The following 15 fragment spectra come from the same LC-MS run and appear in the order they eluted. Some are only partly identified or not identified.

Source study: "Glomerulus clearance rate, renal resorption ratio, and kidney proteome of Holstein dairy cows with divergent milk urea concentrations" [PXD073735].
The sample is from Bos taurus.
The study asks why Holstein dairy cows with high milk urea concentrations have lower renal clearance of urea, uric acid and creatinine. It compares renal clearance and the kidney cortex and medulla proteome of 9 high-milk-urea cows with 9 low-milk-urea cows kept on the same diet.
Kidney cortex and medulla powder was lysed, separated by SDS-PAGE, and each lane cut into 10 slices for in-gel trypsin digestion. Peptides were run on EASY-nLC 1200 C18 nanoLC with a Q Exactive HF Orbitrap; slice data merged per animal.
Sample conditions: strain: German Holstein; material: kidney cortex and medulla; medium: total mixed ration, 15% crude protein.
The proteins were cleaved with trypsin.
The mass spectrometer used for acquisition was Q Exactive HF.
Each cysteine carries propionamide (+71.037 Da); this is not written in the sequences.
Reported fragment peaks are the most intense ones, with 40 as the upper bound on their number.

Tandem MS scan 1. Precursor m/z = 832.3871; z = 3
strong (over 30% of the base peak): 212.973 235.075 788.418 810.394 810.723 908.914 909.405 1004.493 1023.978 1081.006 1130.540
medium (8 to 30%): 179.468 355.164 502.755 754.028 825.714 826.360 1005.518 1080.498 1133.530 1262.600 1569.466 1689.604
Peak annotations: 788.418 y6, 1004.493 y8, 502.755 y8^2, 1133.530 y9, 1262.600 y10, 908.914 y15^2, 1080.498 y18^2, 235.075 b2, 825.714 p-H2O^3, 1081.006 y18^2 M+1
First choice: SM[+15.9949]VNTKPEQAEEESEEVREQK with an M+2 precursor
Estimated probability: 75%
Next best: SM[+15.9949]VNTKPEQ[+0.9840]AEEESEEVREQK with an M+1 precursor (10%); something unlisted (15%)
Observed mass: 2494.139 Da (M+2 peak)

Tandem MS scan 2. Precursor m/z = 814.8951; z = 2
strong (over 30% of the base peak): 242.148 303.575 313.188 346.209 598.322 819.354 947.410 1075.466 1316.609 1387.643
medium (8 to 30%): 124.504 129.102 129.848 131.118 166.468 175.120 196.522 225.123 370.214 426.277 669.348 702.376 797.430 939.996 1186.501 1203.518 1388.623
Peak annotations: no assignments
First choice: no reliable match
Observed mass: 1627.776 Da

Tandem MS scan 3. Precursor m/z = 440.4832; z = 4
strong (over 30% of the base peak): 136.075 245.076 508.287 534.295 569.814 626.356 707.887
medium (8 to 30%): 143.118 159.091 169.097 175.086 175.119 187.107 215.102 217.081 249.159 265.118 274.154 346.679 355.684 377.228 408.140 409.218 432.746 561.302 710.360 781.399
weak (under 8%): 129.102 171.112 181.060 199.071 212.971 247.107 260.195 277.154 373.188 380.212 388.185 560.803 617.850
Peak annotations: 175.119 y1, 377.228 y6^2, 534.295 y8^2, 569.814 y9^2, 380.212 y9^3, 626.356 y10^2, 707.887 y11^2, 215.102 b2, 432.746 y7-NH3^2, 560.803 y9-H2O^2, 561.302 y9-NH3^2, 187.107 a2, 217.081 int. DE-CO, 245.076 int. DE, 249.159 int. YL-CO, 277.154 int. YL, 408.140 int. DEY, 136.075 immonium Y, 159.091 immonium W
First choice: VDEYLAWQHTALRR with an M+1 precursor
Estimated probability: 99%
Mods: none; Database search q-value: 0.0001; Observed mass: 1757.904 Da (M+1 peak); Stretches of unproven order: V1-D2, W7-Q8, H9-R13

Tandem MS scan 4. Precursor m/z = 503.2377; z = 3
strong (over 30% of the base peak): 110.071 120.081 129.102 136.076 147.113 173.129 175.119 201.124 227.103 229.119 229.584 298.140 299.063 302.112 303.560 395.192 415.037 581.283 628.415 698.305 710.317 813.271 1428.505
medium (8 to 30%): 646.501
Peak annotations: 147.113 y1, 395.192 y3, 581.283 y4, 710.317 y5, 302.112 b2, 698.305 b6, 129.102 y1-H2O, 298.140 int. PEA
First choice: WDVPEAVEWM[+15.9949]TK with an M+1 precursor
Estimated probability: 98%
Mods: oxidation on M10; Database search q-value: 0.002; Observed mass: 1506.691 Da (M+1 peak); Stretches of unproven order: W1-D2, V3-A6, M10-T11

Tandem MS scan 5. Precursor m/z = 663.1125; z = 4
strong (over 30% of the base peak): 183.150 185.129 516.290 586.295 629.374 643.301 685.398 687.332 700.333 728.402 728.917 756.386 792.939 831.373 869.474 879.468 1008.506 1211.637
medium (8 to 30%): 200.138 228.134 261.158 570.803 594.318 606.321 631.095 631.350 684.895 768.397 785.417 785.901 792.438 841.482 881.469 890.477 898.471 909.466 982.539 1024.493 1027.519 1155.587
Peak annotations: 631.350 y5, 768.397 y6, 881.469 y7, 982.539 y8, 728.402 y13^2, 785.417 y14^2, 890.477 y16^2, 643.301 b5, 756.386 b6, 869.474 b7, 841.482 a7
First choice: RDEELILPINSSLSVTLHQDQLK with an M+1 precursor
Estimated probability: 90%
Mods: none; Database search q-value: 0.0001; Observed mass: 2648.421 Da (M+1 peak); Stretches of unproven order: R1-L5, P8-I9, S11-V15, Q19-K23

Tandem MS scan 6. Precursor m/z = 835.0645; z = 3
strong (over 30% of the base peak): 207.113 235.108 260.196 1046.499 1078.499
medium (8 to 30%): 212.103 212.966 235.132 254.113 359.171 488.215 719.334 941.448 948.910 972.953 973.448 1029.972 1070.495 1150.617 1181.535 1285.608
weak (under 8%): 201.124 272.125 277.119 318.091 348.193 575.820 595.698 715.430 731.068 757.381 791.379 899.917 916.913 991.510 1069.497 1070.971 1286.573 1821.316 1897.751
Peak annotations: 260.196 y2, 715.430 y6, 991.510 y8, 972.953 y17^2, 1029.972 y18^2, 1078.499 y19^2, 719.334 y19^3, 235.108 b2, 348.193 b3, 1046.499 y19-CH4SO^2, 1069.497 y19-H2O^2, 207.113 a2, 212.103 int. PN, 359.171 int. PNF, 973.448 y17^2 M+1
First choice: AYIPNFESGSNNPVM[+15.9949]EINLDLK and a sodium ion in place of a proton (+21.982 Da), position not fixed by the fragments
Estimated probability: 40%
Next best: something unlisted (60%)
Observed mass: 2502.172 Da

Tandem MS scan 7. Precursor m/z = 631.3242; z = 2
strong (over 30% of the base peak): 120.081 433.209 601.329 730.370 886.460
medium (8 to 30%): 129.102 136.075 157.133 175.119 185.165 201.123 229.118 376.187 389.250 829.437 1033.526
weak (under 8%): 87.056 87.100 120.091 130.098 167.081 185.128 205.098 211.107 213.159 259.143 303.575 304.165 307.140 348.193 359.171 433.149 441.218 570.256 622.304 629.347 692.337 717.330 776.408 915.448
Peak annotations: 175.119 y1, 389.250 y3, 601.329 y5, 730.370 y6, 829.437 y7, 886.460 y8, 1033.526 y9, 229.118 b2, 376.187 b3, 433.209 b4, 259.143 y2-NH3, 211.107 b2-H2O, 201.123 a2, 348.193 a3, 205.098 int. FG, 304.165 int. VFG, 120.081 immonium F
First choice: [+27.9949]-TVFGVEPDLTR
Estimated probability: 90%
Mods: formylation on the N-terminus; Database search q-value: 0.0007; Observed mass: 1260.634 Da; Stretches of unproven order: T1-V2, P7-D8, L9-T10

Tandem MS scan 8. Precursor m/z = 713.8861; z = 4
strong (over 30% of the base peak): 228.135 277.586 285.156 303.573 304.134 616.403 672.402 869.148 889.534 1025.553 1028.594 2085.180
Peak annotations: 616.403 y6, 889.534 y9, 1025.553 y19^2, 869.148 y25^3, 304.134 b3
First choice: VM[+15.9949]GALNTVVENLHDPEKVSSVLSLVGK with an M+1 precursor
Estimated probability: 55%
Next best: something unlisted (45%)
Observed mass: 2851.515 Da (M+1 peak)

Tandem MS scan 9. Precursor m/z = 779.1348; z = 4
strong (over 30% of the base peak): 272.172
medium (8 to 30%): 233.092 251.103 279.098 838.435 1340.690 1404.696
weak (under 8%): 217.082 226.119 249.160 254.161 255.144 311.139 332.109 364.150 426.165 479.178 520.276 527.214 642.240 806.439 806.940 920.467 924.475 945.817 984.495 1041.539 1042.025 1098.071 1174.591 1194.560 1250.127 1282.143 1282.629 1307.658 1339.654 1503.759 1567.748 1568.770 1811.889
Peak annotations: 272.172 y2, 838.435 y14^2, 1098.071 y18^2, 279.098 b2, 642.240 b5, 254.161 y2-H2O, 255.144 y2-NH3, 806.439 y14-CH4SO^2, 251.103 a2, 217.082 int. DT, 311.139 int. FY, 332.109 int. DTD, 364.150 int. TDF, 426.165 int. DFY, 479.178 int. DTDF, 520.276 int. LDKY, 527.214 int. TDFY, 806.940 y14-CH4SO^2 M+1
First choice: YDTDFYILDKYPLAVRPFYTM[+15.9949]PDPR with an M+1 precursor
Estimated probability: 90%
Mods: oxidation on M21; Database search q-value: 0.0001; Observed mass: 3112.510 Da (M+1 peak); Stretches of unproven order: Y1-D2, T3-F5, Y6-I7, L8-Y11, P12-D23, P24-R25

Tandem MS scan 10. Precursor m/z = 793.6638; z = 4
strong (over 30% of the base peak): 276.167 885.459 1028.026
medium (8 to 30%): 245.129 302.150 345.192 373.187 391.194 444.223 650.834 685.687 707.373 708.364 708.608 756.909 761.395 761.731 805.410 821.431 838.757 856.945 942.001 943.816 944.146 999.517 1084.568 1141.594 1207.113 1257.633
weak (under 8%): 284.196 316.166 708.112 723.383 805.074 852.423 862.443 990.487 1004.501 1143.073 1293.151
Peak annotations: 276.167 y2, 391.194 y3, 650.834 y12^2, 707.373 y13^2, 756.909 y14^2, 821.431 y15^2, 856.945 y16^2, 885.459 y17^2, 942.001 y18^2, 999.517 y19^2, 1028.026 y20^2, 685.687 y20^3, 1084.568 y21^2, 723.383 y21^3, 1141.594 y22^2, 761.395 y22^3, 1207.113 y23^2, 805.074 y23^3, 1257.633 y24^2, 838.757 y24^3, 1293.151 y25^2, 862.443 y25^3, 943.816 y27^3, 284.196 b3, 373.187 y3-H2O, 245.129 int. PF, 302.150 int. GPF, 316.166 int. PFA, 761.731 y22^3 M+1, 805.410 y23^3 M+1, 944.146 y27^3 M+1
First choice: VLAGPFATMNLGDLGAEVIKVERPGAGDDTR with an M+2 precursor
Estimated probability: 99%
Mods: none; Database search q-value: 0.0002; Observed mass: 3170.626 Da (M+2 peak); Stretches of unproven order: V1-A3, P5-F6, K20-D28, T30-R31

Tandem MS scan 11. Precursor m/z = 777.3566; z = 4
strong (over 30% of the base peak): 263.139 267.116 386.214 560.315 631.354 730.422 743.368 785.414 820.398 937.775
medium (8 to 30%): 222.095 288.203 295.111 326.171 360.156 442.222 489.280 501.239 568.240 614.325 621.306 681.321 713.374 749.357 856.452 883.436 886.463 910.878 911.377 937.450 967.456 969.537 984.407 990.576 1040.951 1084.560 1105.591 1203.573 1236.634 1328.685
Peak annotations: 288.203 y2, 489.280 y4, 560.315 y5, 631.354 y6, 730.422 y7, 990.576 y9, 1105.591 y10, 1236.634 y11, 937.775 y24^3, 295.111 b2, 614.325 y6-NH3, 267.116 a2, 326.171 int. PID
First choice: MYPIDFEKDDDTN[+0.9840]FHMDFIVAASNLR with an M+1 precursor
Estimated probability: 55%
Next best: MYPIDFEKDDDTNFHMDFIVAASNLR with an M+2 precursor (35%)
Observed mass: 3105.397 Da (M+1 peak)

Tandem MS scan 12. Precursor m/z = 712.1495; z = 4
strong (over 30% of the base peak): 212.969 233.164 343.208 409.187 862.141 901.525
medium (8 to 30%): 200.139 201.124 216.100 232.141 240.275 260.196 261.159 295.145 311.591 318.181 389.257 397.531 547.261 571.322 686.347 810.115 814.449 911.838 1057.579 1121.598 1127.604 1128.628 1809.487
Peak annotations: 343.208 y3, 571.322 y5, 686.347 y6, 814.449 y7, 1127.604 y10, 810.115 y22^3, 862.141 y24^3, 261.159 b2, 318.181 b3, 1128.628 b21-H2O^2, 233.164 a2, 201.124 int. VT
First choice: IFGVTTLDIVRANAFVAELKDLDPAR with an M+1 precursor
Estimated probability: 80%
Next best: IFGVTTLDIVRAN[+0.9840]AFVAELKDLDPAR (10%)
Observed mass: 2844.569 Da (M+1 peak)

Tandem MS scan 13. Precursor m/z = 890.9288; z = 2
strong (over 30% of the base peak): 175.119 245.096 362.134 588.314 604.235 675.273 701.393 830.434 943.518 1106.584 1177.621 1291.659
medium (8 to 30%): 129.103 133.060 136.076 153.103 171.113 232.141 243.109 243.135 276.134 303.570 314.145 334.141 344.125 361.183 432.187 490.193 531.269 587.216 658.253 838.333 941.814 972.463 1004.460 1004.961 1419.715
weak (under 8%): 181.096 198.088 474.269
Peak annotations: 175.119 y1, 361.183 y3, 474.269 y4, 588.314 y6, 701.393 y7, 830.434 y8, 943.518 y9, 1106.584 y10, 1177.621 y11, 1291.659 y12, 1419.715 y13, 362.134 b3, 490.193 b4, 604.235 b5, 675.273 b6, 838.333 b7, 344.125 b3-H2O, 587.216 b5-NH3, 658.253 b6-NH3, 334.141 a3, 171.113 int. LG, 243.109 int. QN, 243.135 int. LE, 276.134 int. FQ, 314.145 int. QNA, 136.076 immonium Y
First choice: [+27.9949]-DAFQNAYLELGGLGER
Estimated probability: 70%
Next best: something unlisted (30%)
Observed mass: 1779.843 Da

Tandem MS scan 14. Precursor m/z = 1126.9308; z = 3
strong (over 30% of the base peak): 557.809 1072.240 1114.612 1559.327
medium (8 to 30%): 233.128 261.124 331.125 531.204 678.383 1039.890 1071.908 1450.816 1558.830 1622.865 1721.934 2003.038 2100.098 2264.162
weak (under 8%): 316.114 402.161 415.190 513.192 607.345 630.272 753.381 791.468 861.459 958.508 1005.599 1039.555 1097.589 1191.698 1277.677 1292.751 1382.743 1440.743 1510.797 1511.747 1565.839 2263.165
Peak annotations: 861.459 y7, 1114.612 y9, 557.809 y9^2, 753.381 y12^2, 1277.677 y22^2, 1382.743 y24^2, 1558.830 y28^2, 1039.555 y28^3, 1071.908 y29^3, 261.124 b2, 2263.165 b21, 1097.589 y9-NH3, 233.128 a2, 1039.890 y28^3 M+1, 1072.240 y29^3 M+1, 1559.327 y28^2 M+1, 2264.162 b21 M+1
First choice: YPPGPTPLPVLGNLLQVDFEDPRPSFNQLR with an M+2 precursor
Estimated probability: 60%
Next best: something unlisted (40%)
Observed mass: 3377.771 Da (M+2 peak)

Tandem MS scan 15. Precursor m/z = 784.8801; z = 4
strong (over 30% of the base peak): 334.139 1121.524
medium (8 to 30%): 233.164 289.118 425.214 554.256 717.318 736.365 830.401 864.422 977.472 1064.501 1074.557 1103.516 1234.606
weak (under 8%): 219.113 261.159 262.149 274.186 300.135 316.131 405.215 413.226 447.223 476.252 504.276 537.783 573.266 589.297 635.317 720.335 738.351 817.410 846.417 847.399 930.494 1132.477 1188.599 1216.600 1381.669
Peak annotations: 274.186 y2, 504.276 y4, 635.317 y5, 736.365 y6, 864.422 y7, 1074.557 y9, 537.783 y9^2, 1188.599 y10, 1103.516 y20^2, 219.113 b2, 589.297 b6, 817.410 b8, 930.494 b9, 846.417 y7-H2O, 847.399 y7-NH3
First choice: AFADALEVIPMALAENSGM[+15.9949]NPIQTMTEVR with an M+1 precursor
Estimated probability: 40%
Next best: AFADALEVIPM[+15.9949]ALAENSGMNPIQTMTEVR with an M+1 precursor (25%); AFADALEVIPMALAEN[+0.9840]SGM[+15.9949]NPIQTMTEVR (25%); something unlisted (10%)
Observed mass: 3135.491 Da (M+1 peak)